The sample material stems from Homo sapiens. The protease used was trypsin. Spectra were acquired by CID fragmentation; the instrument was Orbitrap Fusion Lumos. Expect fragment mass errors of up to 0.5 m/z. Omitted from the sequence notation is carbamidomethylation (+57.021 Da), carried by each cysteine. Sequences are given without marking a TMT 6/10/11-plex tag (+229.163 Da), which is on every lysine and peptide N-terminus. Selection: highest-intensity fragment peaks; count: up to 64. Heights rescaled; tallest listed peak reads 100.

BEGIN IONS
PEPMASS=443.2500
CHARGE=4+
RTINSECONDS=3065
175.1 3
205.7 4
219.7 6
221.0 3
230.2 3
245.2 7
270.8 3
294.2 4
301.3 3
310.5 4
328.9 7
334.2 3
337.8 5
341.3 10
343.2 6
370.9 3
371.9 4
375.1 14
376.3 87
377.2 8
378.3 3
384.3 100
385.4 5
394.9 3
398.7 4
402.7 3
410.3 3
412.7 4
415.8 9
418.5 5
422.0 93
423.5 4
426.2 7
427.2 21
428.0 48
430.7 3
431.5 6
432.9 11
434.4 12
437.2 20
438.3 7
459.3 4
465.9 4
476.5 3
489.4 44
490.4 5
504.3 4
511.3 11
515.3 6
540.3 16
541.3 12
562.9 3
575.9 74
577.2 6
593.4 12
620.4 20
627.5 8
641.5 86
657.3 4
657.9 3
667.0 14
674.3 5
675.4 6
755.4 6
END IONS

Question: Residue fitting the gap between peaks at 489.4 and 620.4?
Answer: Here the gap is 131.0, a match for methionine (M) with its residue mass of 131.0.

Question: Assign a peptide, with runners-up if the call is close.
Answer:
* AHFGIHEEMLK, secure

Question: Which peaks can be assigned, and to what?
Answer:
- b8^3+, 384.3
- y1, 376.3
- b9^2+, 641.5
- b8^2+, 575.9
- b9^3+, 428.0
- y2, 489.4
- y3, 620.4
- y4^2+, 375.1
- y9^2+, 667.0
- y8^2+, 593.4
- b7^2+, 511.3
- b7^3+, 341.3
- y1 M+1, 377.2
- b5, 755.4
- y2 M+1, 490.4
- a2, 410.3
- b1, 301.3